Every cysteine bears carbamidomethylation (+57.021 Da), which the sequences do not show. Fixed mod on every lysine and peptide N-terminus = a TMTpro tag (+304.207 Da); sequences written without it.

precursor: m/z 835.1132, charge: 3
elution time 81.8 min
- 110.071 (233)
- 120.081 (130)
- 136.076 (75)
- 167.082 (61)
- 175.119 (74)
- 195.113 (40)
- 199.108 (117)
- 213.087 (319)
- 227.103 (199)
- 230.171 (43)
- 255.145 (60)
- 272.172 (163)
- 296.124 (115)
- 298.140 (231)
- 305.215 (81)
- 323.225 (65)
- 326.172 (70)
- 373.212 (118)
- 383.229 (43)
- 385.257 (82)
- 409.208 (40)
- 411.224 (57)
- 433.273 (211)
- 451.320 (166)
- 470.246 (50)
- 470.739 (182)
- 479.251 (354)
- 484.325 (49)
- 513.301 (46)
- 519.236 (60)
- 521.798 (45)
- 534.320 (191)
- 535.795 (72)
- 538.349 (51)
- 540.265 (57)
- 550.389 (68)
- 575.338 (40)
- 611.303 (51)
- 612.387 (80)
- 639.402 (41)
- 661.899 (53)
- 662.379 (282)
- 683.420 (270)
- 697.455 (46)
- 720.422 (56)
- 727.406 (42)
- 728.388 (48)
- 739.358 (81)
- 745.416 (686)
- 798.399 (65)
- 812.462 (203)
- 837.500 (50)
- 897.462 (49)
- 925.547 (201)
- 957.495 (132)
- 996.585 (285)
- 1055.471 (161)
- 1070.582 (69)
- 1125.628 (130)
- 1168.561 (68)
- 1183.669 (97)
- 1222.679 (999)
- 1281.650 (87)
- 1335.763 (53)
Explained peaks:
y1: 175.119
y2: 272.172
y3: 385.257
y4: 484.325
y5: 612.387
y6: 683.420
y7: 812.462
y8: 925.547
y9: 996.585
y10: 1125.628
y11: 1222.679
y12: 1335.763
b1: 433.273
b2: 534.320
b3: 662.379
b6: 1055.471
b7: 1168.561
b8: 1281.650
y2-NH3: 255.145
b4-H3PO4: 745.416
b6-H3PO4: 957.495
b7-H3PO4: 1070.582
b8-H3PO4: 1183.669
internal-PE-CO: 199.108
internal-PD: 213.087
internal-PE: 227.103
internal-PEA: 298.140
internal-PDL: 326.172
internal-LPEA: 411.224
internal-PEALE: 540.265
internal-PEALEA: 611.303
cleaved tag: 305.215
Likeliest peptide: QTQT(ph)PDLLPEALEAQVLPR
Match confidence: high
Theoretical neutral mass: 2502.3056 Da; Error: +4.9 ppm; Explained intensity: 69%; Bonds covered: 16 of 18; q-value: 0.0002; Taxon: Homo sapiens; Precursor neutral mass: 2502.318 Da; Residues the ladder does not order: T4-D6

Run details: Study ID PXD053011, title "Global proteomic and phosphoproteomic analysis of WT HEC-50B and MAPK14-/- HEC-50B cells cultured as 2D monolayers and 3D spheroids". This one is from Homo sapiens. Recorded for this sample: strain: HEC-50B; material: cells; time: 12 days culture; extract: phosphopeptides (Fe-NTA enrichment); mixed conditions: wild type and MAPK14 knockout, 2D monolayer and 3D spheroid; fraction: 1. Proteolytic enzyme: trypsin. These are HCD spectra acquired on Orbitrap Exploris 480.